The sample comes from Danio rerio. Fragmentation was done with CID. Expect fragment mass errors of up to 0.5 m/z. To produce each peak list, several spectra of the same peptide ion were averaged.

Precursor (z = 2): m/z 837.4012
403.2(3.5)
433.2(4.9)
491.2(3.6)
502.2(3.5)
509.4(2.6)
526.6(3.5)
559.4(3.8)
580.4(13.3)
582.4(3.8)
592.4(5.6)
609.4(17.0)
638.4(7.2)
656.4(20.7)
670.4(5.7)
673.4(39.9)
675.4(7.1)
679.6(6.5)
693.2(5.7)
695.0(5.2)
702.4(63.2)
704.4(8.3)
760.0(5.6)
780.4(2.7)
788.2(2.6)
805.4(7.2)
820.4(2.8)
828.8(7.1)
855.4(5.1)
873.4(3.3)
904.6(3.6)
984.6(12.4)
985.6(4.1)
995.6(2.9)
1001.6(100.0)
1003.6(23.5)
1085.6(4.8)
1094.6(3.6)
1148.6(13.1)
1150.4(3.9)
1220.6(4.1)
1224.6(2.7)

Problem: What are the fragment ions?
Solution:
- 433.2: y4
- 509.4: b6-17
- 580.4: y5
- 656.4: b7-17
- 673.4: b7
- 702.4: y13^2+
- 904.6: y8
- 984.6: y9-17
- 985.6: y9-17 M+1
- 995.6: b10
- 1001.6: y9
- 1094.6: b11
- 1148.6: y10
- 1224.6: b12-17

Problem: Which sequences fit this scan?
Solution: VGNPSAM(+15.99)PPQVFNGDK
P(correct): 99%

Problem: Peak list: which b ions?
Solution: b7, b10 and b11.

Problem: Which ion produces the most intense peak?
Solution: You are looking at y9 at m/z 1001.6, which corresponds to the last 9 residues (PPQVFNGDK), charge 1+.

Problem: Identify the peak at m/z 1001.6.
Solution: m/z 1001.6 is y9: the last 9 residues (PPQVFNGDK), charge 1+.